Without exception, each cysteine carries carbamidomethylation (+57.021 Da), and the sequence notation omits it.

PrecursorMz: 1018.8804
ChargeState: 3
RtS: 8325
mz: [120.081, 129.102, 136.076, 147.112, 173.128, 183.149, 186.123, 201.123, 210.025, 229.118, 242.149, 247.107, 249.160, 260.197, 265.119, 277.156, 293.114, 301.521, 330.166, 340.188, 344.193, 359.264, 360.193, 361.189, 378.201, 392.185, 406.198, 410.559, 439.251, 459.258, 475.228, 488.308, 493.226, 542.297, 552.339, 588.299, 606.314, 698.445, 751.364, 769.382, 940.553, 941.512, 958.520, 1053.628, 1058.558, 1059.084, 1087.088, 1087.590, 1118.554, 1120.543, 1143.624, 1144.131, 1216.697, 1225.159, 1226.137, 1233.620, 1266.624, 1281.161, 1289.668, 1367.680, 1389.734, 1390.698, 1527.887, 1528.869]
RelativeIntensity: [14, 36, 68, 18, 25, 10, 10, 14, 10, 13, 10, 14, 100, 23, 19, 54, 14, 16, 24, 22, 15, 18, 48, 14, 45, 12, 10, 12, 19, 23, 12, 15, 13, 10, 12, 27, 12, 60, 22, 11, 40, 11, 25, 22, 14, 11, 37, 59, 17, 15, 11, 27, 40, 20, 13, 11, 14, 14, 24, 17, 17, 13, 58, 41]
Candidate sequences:
1. LYTVEYLGNMTGGKPTLYINQPIEVLK 0.99
Calculated mass: 3053.6147 Da
Backbone bonds with an ion: 16 of 26
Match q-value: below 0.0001
Protein match: Bleomycin hydrolase (DPMN_015176, A0A9D4ND52)
Fragment assignments: y1-H2O 129.10 | Imm-Y 136.08 | y1 147.11 | TV-CO internal 173.13 | GK internal 186.12 | TV internal 201.12 | VE internal 229.12 | YT-H2O internal 247.11 | a2 249.16 | y2 260.20 | YT internal 265.12 | b2 277.16 | EY internal 293.11 | TVE internal 330.17 | PIE internal 340.19 | TGGK internal 344.19 | y3 359.26 | b3-H2O 360.19 | b3 378.20 | VEY internal 392.19 | EYL internal 406.20 | PIEV internal 439.25 | b4-H2O 459.26 | y4 488.31 | YTVE internal 493.23 | PIEVL internal 552.34 | b5-H2O 588.30 | b5 606.31 | y6 698.45 | b6-H2O 751.36 | b6 769.38 | y8 940.55 | y9 1053.63 | y19^2 1058.56 | y20^2 1087.09 | y20^2 13C 1087.59 | y21^2 1143.62 | y21^2 13C 1144.13 | y10 1216.70 | y22^2 1225.16 | y23-NH3^2 1281.16 | y23^2 1289.67 | y25^2 1389.73 | y13 1527.89

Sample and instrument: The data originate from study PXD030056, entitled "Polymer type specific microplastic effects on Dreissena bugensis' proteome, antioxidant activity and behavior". The material is from Dreissena rostriformis bugensis. Enzymatic digestion was performed using trypsin. The instrument used was Q Exactive HF-X.